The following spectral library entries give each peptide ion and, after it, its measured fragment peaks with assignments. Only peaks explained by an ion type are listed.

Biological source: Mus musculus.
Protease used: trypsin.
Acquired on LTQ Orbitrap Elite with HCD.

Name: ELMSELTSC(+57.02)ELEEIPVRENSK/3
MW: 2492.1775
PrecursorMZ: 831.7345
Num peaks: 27
129.102 653 y1-H2O
130.086 165 y1-NH3
133.042 138 imm(C(cam))
147.112 337 y1
197.127 199 internal PV
199.071 142 internal SE-H2O
215.138 828 a2
217.081 138 internal SE
225.123 174 b2-H2O
243.133 517 b2
356.163 128 b3-H2O
812.428 111 y7-NH3
825.728 138 prec-H2O+++
829.446 999 y7
845.405 350 y14++
895.921 304 y15++
942.533 149 y8
952.470 266 y16++
952.970 366 y16++ M+1
1017.000 121 y17++
1017.499 172 y17++ M+1
1060.502 298 y18++
1071.565 181 y9
1126.022 166 y19++
1182.578 101 y20++
1200.610 294 y10
1313.680 130 y11
Assignment confidence: 99%

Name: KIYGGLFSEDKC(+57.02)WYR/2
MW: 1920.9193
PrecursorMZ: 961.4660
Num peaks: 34
120.081 61 imm(F)
136.075 223 imm(Y)
175.118 304 y1
214.191 99 a2
224.174 85 b2-H2O
242.184 62 b2
278.112 183 internal YGG
338.183 143 y2
377.254 87 a3
387.240 76 b3-H2O
391.195 131 internal IYGG
405.249 92 b3
524.262 59 y3
632.373 148 b6
684.289 164 y4
702.315 60 y10++
759.339 162 y12++
812.382 700 y5
831.866 93 y13-H2O++
840.872 999 y13++
897.411 143 y14++
927.409 229 y6
952.467 81 prec-H2O++
952.957 246 prec-NH3++
1056.444 140 y7
1110.536 132 b10
1143.483 492 y8
1272.521 78 y9-H2O
1290.548 610 y9
1403.629 133 y10
1460.639 228 y11
1517.665 528 y12
1680.728 591 y13
1793.806 117 y14
Assignment confidence: 99%

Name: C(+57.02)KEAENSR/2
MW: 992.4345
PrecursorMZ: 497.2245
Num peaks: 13
133.043 97 a1
175.119 120 y1
271.123 155 b2-H2O
272.105 157 b2-NH3
289.132 179 b2
376.193 99 y3
417.209 171 y7++
418.174 173 b3
488.222 486 prec-H2O++
488.715 622 prec-NH3++
505.238 108 y4
576.273 426 y5
705.316 999 y6
Assignment confidence: 99%

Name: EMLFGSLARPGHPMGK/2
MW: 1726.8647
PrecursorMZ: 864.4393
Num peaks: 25
120.081 129 imm(F)
129.102 611 y1-H2O
130.086 108 y1-NH3
147.112 172 y1
204.135 301 y2
233.095 441 a2
245.130 136 internal ML
261.091 828 b2
335.177 188 y3
374.175 235 b3
432.228 999 y4
677.851 295 y13++
723.352 296 y7
734.398 193 y14++
782.372 185 b15-H2O++
855.440 372 prec-H2O++
855.929 323 prec-NH3++
950.500 273 y9
1005.518 370 b9
1063.579 248 y10
1150.614 259 y11
1207.630 661 y12
1268.655 188 a12
1296.642 898 b12
1354.708 486 y13
Assignment confidence: 99%

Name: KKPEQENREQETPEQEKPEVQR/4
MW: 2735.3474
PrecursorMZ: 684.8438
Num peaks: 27
129.102 422 b2++
175.119 42 y1
227.103 58 internal PE
240.171 49 b2-NH3
257.197 157 b2
314.674 50 y5++
355.161 40 internal PEQ
611.311 35 y5-NH3
620.319 102 y10++
628.341 415 y5
652.819 134 y21++++
653.071 200 y21++++ M+1
653.322 202 y21++++ M+2
666.334 40 y16+++
670.842 36 y11++
680.342 48 prec-H2O++++
680.587 143 prec-NH3++++
680.837 149 prec-NH3++++ M+1
749.369 45 b12++
752.026 52 y18+++
756.437 52 y6
827.393 999 y20+++
862.414 70 b14++
870.090 70 y21+++
885.475 42 y7
990.966 85 b16++
1239.626 45 y10
Assignment confidence: 99%

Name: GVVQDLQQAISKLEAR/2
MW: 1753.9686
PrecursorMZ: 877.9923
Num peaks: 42
129.102 468 a2
157.097 314 b2
175.119 336 y1
228.134 474 internal VQ
242.150 131 internal LQ
244.093 238 internal QD
246.156 765 y2
256.165 450 b3
343.161 504 internal VQD
357.176 122 internal QDL
375.200 337 y3
384.224 142 b4
488.284 407 y4
499.251 317 b5
572.325 116 y10++
612.331 222 b6
616.379 159 y5
628.871 321 y11++
686.379 242 y12++
703.410 963 y6
740.392 156 b7
741.398 162 y13-H2O++
741.904 384 y13-NH3++
750.413 652 y13++
791.430 115 y14-NH3++
799.946 801 y14++
816.491 572 y7
850.442 242 b8-H2O
868.990 132 prec-H2O++
869.480 550 prec-NH3++
887.530 881 y8
939.494 199 b9
998.561 185 y9-NH3
1015.589 982 y9
1125.627 104 y10-H2O
1143.648 999 y10
1256.728 525 y11
1354.739 150 y12-NH3
1371.759 712 y12
1482.787 148 y13-NH3
1499.806 312 y13
1509.841 118 b14
Assignment confidence: 99%